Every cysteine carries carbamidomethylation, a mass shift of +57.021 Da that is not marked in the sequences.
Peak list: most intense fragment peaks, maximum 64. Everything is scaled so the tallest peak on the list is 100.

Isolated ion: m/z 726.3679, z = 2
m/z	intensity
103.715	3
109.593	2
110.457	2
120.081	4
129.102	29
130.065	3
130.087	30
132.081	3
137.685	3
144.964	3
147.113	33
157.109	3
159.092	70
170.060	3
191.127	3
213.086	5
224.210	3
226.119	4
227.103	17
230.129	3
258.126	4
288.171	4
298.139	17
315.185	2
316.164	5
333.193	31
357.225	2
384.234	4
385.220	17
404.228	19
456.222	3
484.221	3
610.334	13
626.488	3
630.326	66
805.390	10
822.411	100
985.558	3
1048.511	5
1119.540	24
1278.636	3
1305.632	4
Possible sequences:
1. RVEPQPDPEAWK [secure, 99%]
Mods: none | Chemical formula: C65H98N18O20 | Theoretical neutral mass: 1450.7205 Da | Precursor error: +0.5 ppm | Matched intensity: 91% | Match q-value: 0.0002 | Taxon: Sordaria macrospora | Observed mass: 1450.721 Da | Order taken from the database: R1-E3, P4-Q5, P6-D7, P8-E9
Assignments: {"147.113": "y_1", "333.193": "y_2", "404.228": "y_3", "630.326": "y_5", "385.220": "b_3", "610.334": "b_5", "822.411": "b_7", "1048.511": "b_9", "1119.540": "b_10", "1305.632": "b_11", "129.102": "y_1-H2O", "130.087": "y_1-NH3", "315.185": "y_2-H2O", "316.164": "y_2-NH3", "805.390": "b_7-NH3", "357.225": "a_3", "213.086": "internal PD", "226.119": "internal PQ", "227.103": "internal EP", "230.129": "internal AW-CO", "258.126": "internal AW", "298.139": "internal PEA", "484.221": "internal PEAW", "159.092": "imm W"}

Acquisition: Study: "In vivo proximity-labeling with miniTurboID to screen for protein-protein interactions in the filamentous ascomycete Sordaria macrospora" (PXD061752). Sample source (organism): Sordaria macrospora. Sample details: material: mycelium, biotin affinity-enriched proteins; medium: Biomalt maize medium. Protease: trypsin. The spectra were recorded on Q Exactive HF. The software merged each recognised isotope cluster into one peak at charge 1.